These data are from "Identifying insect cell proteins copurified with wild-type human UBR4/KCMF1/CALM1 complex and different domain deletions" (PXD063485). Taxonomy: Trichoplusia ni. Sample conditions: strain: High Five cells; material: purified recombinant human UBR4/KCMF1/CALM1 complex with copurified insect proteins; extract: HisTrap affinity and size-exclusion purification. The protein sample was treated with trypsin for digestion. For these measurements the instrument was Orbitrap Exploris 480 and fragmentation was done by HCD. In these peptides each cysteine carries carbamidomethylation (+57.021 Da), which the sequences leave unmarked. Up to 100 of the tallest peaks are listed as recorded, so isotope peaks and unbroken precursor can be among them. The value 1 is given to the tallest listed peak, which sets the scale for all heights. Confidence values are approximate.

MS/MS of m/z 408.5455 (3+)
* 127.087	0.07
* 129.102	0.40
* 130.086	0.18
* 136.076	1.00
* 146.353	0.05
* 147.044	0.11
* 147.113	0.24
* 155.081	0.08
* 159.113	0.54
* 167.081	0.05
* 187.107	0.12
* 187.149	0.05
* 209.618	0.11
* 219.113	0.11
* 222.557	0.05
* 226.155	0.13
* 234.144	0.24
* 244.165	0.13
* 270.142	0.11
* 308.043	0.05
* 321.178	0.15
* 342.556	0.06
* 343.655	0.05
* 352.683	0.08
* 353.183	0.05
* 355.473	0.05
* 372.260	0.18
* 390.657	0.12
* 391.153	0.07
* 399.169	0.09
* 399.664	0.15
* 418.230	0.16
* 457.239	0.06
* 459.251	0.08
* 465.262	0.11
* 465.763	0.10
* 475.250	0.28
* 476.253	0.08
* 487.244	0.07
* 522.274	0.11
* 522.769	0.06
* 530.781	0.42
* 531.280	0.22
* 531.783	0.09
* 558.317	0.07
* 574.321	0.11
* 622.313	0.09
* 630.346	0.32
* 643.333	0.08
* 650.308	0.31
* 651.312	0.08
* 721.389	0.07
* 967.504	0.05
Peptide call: YMRAQVGPSSK
Assignment confidence: secure
Other candidates: none found
Molecular formula: C52H86N16O16S
Monoisotopic mass: 1222.6128 Da
Error: +1.5 ppm
Explained intensity: 60%
Bond coverage: 8 of 10
Protein match: Protein disulfide-isomerase (LOC113501793, A0A7E5WEJ6)
Position in protein: 125-135
Species: Trichoplusia ni
Order not shown by the fragments: R3-Q5
Assignments:
147.113  y1
234.144  y2
321.178  y3
418.230  y4
209.618  y4²⁺
475.250  y5
574.321  y6
465.262  y9²⁺
530.781  y10²⁺
650.308  b5
129.102  y1-H2O
130.086  y1-NH3
457.239  y5-H2O
522.274  y10-NH3²⁺
622.313  a5
127.087  internal-GP-CO
155.081  internal-GP
487.244  internal-MRAQ
136.076  Imm-Y
465.763  y9²⁺ isotope
476.253  y5 isotope
531.280  y10²⁺ isotope
531.783  y10²⁺ 2nd isotope
651.312  b5 isotope